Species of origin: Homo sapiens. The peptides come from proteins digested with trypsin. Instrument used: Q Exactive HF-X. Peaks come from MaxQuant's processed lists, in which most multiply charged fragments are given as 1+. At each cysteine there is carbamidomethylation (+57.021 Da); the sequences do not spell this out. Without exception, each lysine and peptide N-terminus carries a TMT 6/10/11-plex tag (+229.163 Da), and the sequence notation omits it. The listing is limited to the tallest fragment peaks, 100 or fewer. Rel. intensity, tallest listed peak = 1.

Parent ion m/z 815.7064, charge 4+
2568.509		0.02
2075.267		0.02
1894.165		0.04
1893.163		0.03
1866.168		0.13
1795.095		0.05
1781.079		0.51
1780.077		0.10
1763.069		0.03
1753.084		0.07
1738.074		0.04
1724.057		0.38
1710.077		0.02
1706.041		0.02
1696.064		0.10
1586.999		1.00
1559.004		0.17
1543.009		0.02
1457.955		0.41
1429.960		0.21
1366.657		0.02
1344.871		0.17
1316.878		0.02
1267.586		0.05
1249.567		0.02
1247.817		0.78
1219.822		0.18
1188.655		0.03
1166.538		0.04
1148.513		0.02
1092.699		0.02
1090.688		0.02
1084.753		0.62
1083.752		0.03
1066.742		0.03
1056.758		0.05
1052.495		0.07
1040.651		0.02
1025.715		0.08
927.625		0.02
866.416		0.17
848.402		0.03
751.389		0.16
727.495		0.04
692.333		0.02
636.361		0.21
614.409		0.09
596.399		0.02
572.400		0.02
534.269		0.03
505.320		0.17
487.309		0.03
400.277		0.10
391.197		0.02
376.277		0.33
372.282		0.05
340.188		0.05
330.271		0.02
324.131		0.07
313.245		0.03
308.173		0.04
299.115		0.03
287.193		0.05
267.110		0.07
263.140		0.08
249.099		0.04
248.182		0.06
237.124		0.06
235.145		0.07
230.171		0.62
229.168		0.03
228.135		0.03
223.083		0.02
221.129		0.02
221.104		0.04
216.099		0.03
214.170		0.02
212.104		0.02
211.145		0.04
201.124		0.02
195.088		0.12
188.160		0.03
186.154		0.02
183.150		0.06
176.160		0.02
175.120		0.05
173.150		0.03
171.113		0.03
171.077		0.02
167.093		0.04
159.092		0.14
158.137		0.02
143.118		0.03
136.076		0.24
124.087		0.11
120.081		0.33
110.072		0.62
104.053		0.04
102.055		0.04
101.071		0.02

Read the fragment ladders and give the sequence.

Precursor m/z = 815.7064, charge = 4+, neutral mass = 3258.796 Da.

Reading from the C-terminal end, the y series starts at water plus a proton (19.018):
y1 376.277: +357.259 = K(+229.16)
y2 505.320: +129.043 = E
y3 636.361: +131.041 = M
y4 751.389: +115.028 = D
y5 866.416: +115.027 = D
y6 1052.495: +186.079 = W
y7 1166.538: +114.043 = N
y8 1267.586: +101.048 = T
y9 1366.657: +99.071 = V
Delta mass, final y ion to intact peptide (MH+): 1893.15 = a gap, not read here

b-ion ladder, read starting at the N-terminus, from a single proton (1.007):
b1 287.193: +286.186 = G with the terminal +229.16
b2 400.277: +113.084 = L/I
b4 614.409: +214.132 = maybe L/I + T; order not shown
b5 727.495: +113.086 = L/I
b6 1084.753: +357.258 = K(+229.16)
b7 1247.817: +163.064 = Y
b8 1344.871: +97.054 = P
b9 1457.955: +113.084 = L/I
b10 1586.999: +129.044 = E
b11 1724.057: +137.058 = H
b12 1781.079: +57.022 = G
b13 1894.165: +113.086 = L/I

Combined: GL[214.132]LKYPLEHGLVTNWDDMEK. These steps give only the mass of each gap. I and L are not distinguished.

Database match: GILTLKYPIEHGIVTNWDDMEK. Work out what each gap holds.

214.132 Da is LT, whose residues add up to 214.132.
Whole peptide: calculated 3258.793 Da, measured 3258.796.

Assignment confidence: 0.99
Fragment matches:
b10: 1586.999
b7: 1247.817
imm. H: 110.072
b6: 1084.753
cleaved tag: 230.171
b12: 1781.079
b9: 1457.955
b11: 1724.057
y1: 376.277
imm. Y: 136.076
a9: 1429.960
y3: 636.361
a7: 1219.822
y2: 505.320
a10: 1559.004
y5: 866.416
b8: 1344.871
y4: 751.389
imm. W: 159.092
a13: 1866.168
internal HG: 195.088
b2: 400.277
a11: 1696.064
b4: 614.409
internal EH: 267.110
a12: 1753.084
internal EHG: 324.131
y6: 1052.495
internal PI-CO: 183.150
a2: 372.282
y8: 1267.586
a6: 1056.758
b1: 287.193
internal PIE: 340.188
internal PI: 211.145
imm. E: 102.055
internal EH-H2O: 249.099
b5: 727.495
internal HG-CO: 167.093
b13: 1894.165
internal HGI: 308.173
y7: 1166.538
imm. M: 104.053
internal PIEHG: 534.269
internal TN: 216.099
b6-H2O: 1066.742
internal GI: 171.113
internal GI-CO: 143.118
y2-H2O: 487.309
b12-H2O: 1763.069
y5-H2O: 848.402
y9: 1366.657
b4-H2O: 596.399
y8-H2O: 1249.567
internal VT: 201.124
a8: 1316.878
internal TLK: 572.400
b11-H2O: 1706.041